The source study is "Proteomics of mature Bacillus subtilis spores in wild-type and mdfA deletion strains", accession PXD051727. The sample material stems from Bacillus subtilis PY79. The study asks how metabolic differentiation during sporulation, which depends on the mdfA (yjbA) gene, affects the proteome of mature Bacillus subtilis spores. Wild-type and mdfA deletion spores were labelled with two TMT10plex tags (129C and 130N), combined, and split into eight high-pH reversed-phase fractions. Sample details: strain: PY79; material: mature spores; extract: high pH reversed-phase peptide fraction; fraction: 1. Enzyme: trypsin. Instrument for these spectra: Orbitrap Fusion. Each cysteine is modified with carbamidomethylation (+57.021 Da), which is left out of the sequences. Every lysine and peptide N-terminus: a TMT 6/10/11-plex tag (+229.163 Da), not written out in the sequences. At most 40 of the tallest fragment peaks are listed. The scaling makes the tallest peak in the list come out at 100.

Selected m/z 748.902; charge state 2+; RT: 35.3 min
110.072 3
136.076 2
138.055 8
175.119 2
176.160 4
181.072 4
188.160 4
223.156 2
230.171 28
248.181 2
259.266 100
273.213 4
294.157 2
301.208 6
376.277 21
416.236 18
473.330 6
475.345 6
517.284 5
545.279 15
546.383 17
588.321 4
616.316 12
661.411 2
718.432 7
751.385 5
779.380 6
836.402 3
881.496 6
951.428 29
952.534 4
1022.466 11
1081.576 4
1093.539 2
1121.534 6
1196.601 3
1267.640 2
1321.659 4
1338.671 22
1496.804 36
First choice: ADEAYGDAVK [99%]
Formula: C60[13C]8H107N13[15N]2O22
Source protein: Phosphoglycerate kinase (pgk, P40924)
Protein positions: 91-100
Organism: Bacillus subtilis
Observed mass: 1495.789 Da
What each peak is:
136.076: immonium Y
230.171: tag ion
273.213: a1
301.208: b1
376.277: y1
416.236: b2
475.345: y2
517.284: a3
545.279: b3
546.383: y3
588.321: a4
616.316: b4
661.411: y4
718.432: y5
751.385: a5
779.380: b5
836.402: b6
881.496: y6
951.428: b7
952.534: y7
1022.466: b8
1081.576: y8
1093.539: a9
1121.534: b9
1196.601: y9
1496.804: precursor